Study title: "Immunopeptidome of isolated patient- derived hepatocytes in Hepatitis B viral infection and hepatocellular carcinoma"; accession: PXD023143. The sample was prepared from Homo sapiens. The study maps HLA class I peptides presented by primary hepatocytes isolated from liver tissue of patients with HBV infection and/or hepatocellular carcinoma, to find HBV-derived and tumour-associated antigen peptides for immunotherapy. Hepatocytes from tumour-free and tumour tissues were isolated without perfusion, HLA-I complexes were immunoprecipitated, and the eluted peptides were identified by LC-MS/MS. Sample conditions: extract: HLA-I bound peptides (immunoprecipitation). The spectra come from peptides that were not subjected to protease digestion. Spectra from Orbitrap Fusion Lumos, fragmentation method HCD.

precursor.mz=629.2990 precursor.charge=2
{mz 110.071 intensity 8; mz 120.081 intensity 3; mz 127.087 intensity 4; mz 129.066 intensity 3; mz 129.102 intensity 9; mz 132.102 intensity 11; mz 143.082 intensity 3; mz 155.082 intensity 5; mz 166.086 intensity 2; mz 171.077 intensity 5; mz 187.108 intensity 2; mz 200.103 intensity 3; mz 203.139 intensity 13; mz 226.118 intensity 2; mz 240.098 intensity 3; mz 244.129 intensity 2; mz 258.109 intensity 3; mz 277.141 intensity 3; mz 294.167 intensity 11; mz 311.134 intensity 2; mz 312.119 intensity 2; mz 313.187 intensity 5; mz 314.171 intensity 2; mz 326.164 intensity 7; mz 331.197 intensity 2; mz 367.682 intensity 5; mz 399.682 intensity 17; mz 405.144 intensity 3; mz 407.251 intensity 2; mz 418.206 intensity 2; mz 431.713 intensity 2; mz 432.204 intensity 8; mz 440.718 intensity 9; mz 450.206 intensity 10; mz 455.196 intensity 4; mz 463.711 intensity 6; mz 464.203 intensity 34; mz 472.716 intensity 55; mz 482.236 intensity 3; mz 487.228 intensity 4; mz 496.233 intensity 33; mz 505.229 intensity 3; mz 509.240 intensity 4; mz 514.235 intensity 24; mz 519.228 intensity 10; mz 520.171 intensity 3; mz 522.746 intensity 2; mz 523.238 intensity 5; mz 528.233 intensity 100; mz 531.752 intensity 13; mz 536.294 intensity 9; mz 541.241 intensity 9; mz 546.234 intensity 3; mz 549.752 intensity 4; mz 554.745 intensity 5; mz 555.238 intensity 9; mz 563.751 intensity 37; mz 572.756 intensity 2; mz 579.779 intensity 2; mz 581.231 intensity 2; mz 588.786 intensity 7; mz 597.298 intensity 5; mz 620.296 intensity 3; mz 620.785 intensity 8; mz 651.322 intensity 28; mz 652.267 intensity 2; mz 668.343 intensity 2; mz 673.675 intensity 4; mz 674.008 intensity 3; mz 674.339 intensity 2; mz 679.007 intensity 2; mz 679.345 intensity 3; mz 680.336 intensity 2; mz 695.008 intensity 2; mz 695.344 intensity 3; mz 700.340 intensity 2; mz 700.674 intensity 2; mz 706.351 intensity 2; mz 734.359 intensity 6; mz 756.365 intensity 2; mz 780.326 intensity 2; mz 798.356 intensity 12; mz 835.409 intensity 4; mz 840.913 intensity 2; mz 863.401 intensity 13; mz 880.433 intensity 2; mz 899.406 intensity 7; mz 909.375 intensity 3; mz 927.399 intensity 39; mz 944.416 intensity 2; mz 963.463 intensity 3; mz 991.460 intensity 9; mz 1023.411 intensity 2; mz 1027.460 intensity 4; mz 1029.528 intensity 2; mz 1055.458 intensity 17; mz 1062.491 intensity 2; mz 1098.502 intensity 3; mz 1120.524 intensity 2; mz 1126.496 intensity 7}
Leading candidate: HRLEDM(+15.99)EQAL - secure
PTMs: oxidation on M6
Elemental formula: C51H84N16O19S
Calculated mass: 1256.5819 Da
Precursor mass error: +1.2 ppm
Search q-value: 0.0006
Protein match: Plasma protease C1 inhibitor (SERPING1, P05155)
Position in protein: 365-374
Protein's organism: Homo sapiens
Stretches of unproven order: none
Peak assignments:
y1: 132.10
y2: 203.14
y3: 331.20
y9: 1120.52
b2: 294.17
b3: 407.25
b4: 536.29
b5: 651.32
b5^2+: 326.16
b6: 798.36
b6^2+: 399.68
b7: 927.40
b7^2+: 464.20
b8: 1055.46
b8^2+: 528.23
b9: 1126.50
b9^2+: 563.75
y3-H2O: 313.19
y3-NH3: 314.17
b2-NH3: 277.14
b6-CH4SO: 734.36
b7-CH4SO: 863.40
b7-H2O^2+: 455.20
b8-CH4SO: 991.46
b8-H2O^2+: 519.23
b9-CH4SO: 1062.49
b9-H2O^2+: 554.75
b9-NH3^2+: 555.24
a7: 899.41
a8: 1027.46
a9: 1098.50
p-CH4SO^2+: 597.30
p-H2O^2+: 620.30
p-NH3^2+: 620.79
QA internal: 200.10
EQ-H2O internal: 240.10
EQ internal: 258.11
M(+15.99)EQ internal: 405.14
DM(+15.99)EQ internal: 520.17
immonium H: 110.07